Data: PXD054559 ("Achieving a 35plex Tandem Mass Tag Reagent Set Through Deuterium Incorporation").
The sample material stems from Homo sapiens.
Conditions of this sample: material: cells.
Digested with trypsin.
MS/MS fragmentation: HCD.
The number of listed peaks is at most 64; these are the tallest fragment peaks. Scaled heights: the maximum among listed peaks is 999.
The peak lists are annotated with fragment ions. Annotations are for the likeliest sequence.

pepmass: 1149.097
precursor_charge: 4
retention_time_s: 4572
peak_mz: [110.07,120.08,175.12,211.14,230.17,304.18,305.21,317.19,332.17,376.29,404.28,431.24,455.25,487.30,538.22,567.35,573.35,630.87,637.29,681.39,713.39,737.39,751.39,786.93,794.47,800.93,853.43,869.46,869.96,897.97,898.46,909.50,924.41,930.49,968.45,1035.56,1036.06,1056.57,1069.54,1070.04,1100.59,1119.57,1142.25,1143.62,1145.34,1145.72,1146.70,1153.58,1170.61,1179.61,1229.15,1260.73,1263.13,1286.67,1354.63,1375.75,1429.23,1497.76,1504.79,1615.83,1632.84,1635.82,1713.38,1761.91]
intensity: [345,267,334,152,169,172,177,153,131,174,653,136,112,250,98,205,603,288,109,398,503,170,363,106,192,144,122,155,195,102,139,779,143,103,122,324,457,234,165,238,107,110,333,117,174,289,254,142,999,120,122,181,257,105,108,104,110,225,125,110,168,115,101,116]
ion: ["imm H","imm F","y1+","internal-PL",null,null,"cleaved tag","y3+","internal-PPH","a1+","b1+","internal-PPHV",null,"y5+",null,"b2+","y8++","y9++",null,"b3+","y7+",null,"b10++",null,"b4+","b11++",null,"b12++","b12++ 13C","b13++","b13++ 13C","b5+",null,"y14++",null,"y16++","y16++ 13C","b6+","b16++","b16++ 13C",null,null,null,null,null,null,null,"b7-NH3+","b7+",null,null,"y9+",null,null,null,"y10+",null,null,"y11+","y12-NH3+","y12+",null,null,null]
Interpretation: [TMTpro]-VYNLDFNPPHVHGIDDVTGEPLVQQEDDK[TMTpro]PEAVAAR
Probability correct: 99%
Lower-ranked matches: none
Modified residues: a TMTpro tag on the N-terminus and a TMTpro tag on K29; Theoretical neutral mass: 4592.3433 Da; Cleavages seen: 23 of 35; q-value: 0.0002; From protein: Adenylate kinase 4, mitochondrial (AK4, P27144); Taxon: Homo sapiens; Precursor neutral mass: 4592.359 Da; Residues the ladder does not order: P8-H10, I14-D16, V17-E20, P21-L22, V23-Q24, P30-E31, A32-V33